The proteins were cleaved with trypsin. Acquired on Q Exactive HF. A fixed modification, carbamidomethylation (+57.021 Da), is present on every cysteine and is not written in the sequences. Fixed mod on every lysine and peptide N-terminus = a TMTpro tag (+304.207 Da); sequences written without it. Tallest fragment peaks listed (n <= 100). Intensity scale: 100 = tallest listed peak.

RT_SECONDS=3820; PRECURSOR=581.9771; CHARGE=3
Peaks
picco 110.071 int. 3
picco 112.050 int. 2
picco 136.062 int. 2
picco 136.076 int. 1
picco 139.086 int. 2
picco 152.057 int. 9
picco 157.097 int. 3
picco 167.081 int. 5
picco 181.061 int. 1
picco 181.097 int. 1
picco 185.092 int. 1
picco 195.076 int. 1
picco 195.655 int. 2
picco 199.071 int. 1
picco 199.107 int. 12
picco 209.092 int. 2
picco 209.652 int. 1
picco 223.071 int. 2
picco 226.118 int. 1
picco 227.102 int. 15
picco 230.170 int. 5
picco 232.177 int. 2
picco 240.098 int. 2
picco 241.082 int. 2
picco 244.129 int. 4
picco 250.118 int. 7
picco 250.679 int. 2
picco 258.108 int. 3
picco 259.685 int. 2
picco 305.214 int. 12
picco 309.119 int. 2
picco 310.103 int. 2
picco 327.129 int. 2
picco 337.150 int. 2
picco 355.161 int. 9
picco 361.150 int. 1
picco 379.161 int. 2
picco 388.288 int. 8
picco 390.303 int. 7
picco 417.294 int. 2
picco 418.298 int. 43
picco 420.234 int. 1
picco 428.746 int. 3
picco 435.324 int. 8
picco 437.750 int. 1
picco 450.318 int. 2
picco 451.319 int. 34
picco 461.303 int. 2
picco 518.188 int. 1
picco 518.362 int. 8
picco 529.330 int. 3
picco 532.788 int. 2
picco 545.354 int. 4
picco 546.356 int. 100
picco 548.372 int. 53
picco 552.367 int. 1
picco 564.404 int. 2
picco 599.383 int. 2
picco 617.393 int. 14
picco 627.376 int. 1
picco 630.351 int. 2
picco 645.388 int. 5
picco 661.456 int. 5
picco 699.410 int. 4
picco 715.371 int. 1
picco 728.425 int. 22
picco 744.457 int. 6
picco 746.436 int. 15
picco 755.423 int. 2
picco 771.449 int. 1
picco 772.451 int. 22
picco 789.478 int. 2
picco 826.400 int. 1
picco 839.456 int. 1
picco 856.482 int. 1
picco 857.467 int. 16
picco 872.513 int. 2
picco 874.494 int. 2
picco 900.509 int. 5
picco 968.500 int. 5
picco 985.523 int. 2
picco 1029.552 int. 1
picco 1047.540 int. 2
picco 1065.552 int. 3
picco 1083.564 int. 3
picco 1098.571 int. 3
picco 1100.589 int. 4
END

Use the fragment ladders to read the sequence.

Given a precursor m/z of 581.9771 and a charge of 3+, the neutral mass equals 1742.909 Da.

With water plus a proton (19.018) as the starting point, the y ladder from the C-terminus reads:
y1 451.319: +432.301 = K(+304.21)
y2 548.372: +97.053 = P
y3 715.371: +166.999 = S(+79.97)
Step from the final y ion to the whole peptide (MH+): 1028.55 = an unresolved gap

Reading from the N-terminal end, the b series starts at a proton (1.007):
b1 418.298: +417.291 = L/I with the terminal +304.21
b2 546.356: +128.058 = Q
b4 772.451: +226.095 = a gap consistent with E + P
b5 900.509: +128.058 = Q
b6 1029.552: +129.043 = E
End of the b ladder to MH+ - H2O: 696.35 = an unresolved gap

The steps fix LQ[226.095 Da]QES(+79.97)PK, where a mass stands for residues that they leave open. Each L may be isoleucine.

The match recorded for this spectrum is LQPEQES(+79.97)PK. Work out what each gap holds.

PE accounts for the 226.095 gap (calc. 226.095).
The whole peptide comes to 1742.910 Da, against 1742.909 measured.

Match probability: 99%
Peak assignments: 546.356: b2, 548.372: y2, 418.298: b1, 451.319: y1, 772.451: b4, 227.102: int(PE), 746.436: y4-H3PO4, 617.393: y3-H3PO4, 199.107: int(PE-CO), 305.214: intact tag, 355.161: int(QPE), 518.362: a2, 390.303: a1, 744.457: a4, 900.509: b5, 1100.589: y7-H3PO4, 258.108: int(EQ), 529.330: b2-NH3, 1098.571: b7-H3PO4, 874.494: y5-H3PO4, 209.092: int(PE-H2O), 240.098: int(EQ-H2O), 755.423: b4-NH3, 337.150: int(QPE-H2O), 872.513: a5, 226.118: int(QP), 1029.552: b6, 437.750: y5-H3PO4++, 826.400: y4-H2O, 715.371: y3